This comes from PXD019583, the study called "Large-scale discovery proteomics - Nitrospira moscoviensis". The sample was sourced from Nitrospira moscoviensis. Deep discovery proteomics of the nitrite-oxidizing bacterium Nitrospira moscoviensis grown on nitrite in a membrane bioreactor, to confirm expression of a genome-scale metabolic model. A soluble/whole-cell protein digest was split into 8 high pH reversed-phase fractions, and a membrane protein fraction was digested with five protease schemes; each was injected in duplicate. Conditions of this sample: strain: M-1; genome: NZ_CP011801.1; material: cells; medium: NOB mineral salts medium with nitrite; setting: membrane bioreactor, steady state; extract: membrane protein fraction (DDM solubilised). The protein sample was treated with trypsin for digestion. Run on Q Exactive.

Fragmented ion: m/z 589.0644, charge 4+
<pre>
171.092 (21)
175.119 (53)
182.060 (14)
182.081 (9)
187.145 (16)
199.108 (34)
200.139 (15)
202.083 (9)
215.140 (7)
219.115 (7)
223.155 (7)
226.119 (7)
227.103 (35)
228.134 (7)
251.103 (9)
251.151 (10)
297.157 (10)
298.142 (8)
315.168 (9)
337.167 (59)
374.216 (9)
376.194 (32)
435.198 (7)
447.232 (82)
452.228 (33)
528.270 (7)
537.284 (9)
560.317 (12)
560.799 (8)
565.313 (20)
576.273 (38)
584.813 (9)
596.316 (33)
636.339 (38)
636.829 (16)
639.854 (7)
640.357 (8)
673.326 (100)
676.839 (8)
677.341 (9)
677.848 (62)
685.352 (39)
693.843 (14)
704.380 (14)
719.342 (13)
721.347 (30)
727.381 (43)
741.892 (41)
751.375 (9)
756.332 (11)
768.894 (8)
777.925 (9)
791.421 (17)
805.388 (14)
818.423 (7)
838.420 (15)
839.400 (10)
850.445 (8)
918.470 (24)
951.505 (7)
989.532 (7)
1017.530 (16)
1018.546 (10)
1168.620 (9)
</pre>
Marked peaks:
175.119 → y1 +R
376.194 → y4 +GGS
447.232 → y5 +A
576.273 → y6 +E
673.326 → y7 +P
337.167 → y7++
951.505 → y18++
202.083 → b2 +NS
315.168 → b3 +I
452.228 → b4 +H
565.313 → b5 +I
685.352 → b12++
741.892 → b13++ +L
791.421 → b14++ +V
636.339 → b17+++ +VPE
989.532 → b18++ +A
297.157 → b3-H2O
298.142 → b3-NH3
435.198 → b4-NH3
918.470 → b9-NH3
676.839 → b12-NH3++
584.813 → p-NH3++++
199.108 → int(PE-CO)
223.155 → int(IH-CO)
227.103 → int(PE)
251.151 → int(IH)
677.341 → b12-NH3++ iso1
Rank 1: NSIHIGIAERYDLVVPEAGGSR - 0.98
Theoretical neutral mass: 2352.2186 Da
Matched intensity: 59%
Backbone bonds with an ion: 12 of 21
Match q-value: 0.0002
Protein match: Plastocyanin-like domain-containing protein (NITMOv2_3660, A0A0K2GHG0)
Position in protein: 1146-1167
Observed mass: 2352.228 Da